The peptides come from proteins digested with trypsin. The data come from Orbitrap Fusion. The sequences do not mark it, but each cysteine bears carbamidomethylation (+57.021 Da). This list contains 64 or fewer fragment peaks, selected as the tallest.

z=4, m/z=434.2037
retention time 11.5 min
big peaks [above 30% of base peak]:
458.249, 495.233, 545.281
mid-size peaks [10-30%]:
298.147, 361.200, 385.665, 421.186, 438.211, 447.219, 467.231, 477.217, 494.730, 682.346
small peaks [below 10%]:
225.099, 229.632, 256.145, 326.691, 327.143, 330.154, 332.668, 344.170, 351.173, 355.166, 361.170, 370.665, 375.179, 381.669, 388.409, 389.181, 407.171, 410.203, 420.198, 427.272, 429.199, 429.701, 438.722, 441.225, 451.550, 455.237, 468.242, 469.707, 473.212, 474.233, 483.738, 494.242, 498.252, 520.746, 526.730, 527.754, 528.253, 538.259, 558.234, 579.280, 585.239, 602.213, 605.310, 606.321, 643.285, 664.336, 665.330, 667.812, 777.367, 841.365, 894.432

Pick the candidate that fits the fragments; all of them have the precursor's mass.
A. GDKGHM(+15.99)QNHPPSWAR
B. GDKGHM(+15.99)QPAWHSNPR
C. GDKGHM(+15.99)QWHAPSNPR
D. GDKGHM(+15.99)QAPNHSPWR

The answer is D.

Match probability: 0.99
Annotated peaks:
225.099 internal HS
229.632 y3^2
332.668 y5-H2O^2
344.170 y2-NH3
361.200 y2
385.665 b7^2
420.198 internal APNH
421.186 b8^2
429.701 p-H2O^4
438.211 y7-H2O^2
441.225 y3-NH3
447.219 y7^2
458.249 y3
469.707 b9^2
474.233 y8-NH3^2
477.217 b5-H2O
495.233 b5
526.730 b10^2
528.253 y4-NH3
538.259 y9-NH3^2
545.281 y4
664.336 y5-H2O
682.346 y5
777.367 b8-CH4SO
841.365 b8